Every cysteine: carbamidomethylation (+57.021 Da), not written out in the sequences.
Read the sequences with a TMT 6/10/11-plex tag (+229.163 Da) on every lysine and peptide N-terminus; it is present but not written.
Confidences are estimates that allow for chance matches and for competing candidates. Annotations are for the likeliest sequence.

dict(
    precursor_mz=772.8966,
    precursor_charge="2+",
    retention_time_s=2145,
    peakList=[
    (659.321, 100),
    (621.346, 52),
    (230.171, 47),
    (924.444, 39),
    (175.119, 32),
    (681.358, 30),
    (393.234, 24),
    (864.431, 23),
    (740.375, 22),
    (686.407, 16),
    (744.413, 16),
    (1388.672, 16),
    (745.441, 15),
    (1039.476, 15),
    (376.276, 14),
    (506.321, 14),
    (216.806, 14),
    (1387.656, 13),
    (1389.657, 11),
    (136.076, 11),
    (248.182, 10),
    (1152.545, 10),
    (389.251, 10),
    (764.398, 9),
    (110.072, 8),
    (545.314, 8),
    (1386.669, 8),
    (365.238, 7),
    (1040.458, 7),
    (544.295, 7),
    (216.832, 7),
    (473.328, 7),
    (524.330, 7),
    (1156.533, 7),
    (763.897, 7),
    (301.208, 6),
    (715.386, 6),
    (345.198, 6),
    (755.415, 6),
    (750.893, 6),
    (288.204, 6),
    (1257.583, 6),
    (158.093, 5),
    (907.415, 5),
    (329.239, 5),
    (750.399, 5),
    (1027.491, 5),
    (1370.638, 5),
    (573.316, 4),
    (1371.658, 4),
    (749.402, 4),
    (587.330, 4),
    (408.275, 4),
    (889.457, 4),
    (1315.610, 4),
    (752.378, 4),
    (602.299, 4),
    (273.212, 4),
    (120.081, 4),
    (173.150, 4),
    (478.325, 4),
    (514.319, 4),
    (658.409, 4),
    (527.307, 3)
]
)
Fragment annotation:
imm Y 136.076
y1-NH3 158.093
y1 175.119
intact tag 230.171
y2 288.204
a1 365.238
y3 389.251
b1 393.234
a2 478.325
b2 506.321
b3 621.346
y5 681.358
b4 749.402
prec-H2O++ 763.897
prec-H2O++ M+1 764.398
b5 864.431
y7-NH3 907.415
y7 924.444
b6 1027.491
y8 1039.476
y9 1152.545
b7 1156.533
b8 1257.583
Peptide call: YLN[Deamidated]QDYETLR
Reliability: 99%
Modifications: deamidation on N3 | Chemical formula: C66[13C]4H106N15[15N]O23 | Theoretical neutral mass: 1543.7721 Da | Precursor error: +4.2 ppm | Share of listed intensity explained: 48% | Bond coverage: 9 of 9 | Species: Rattus norvegicus

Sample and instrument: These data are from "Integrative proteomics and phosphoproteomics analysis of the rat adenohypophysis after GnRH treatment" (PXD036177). Species sampled: Rattus norvegicus. Peptides were generated by digestion with trypsin. The instrument in this experiment was Q Exactive HF; ions were fragmented by HCD.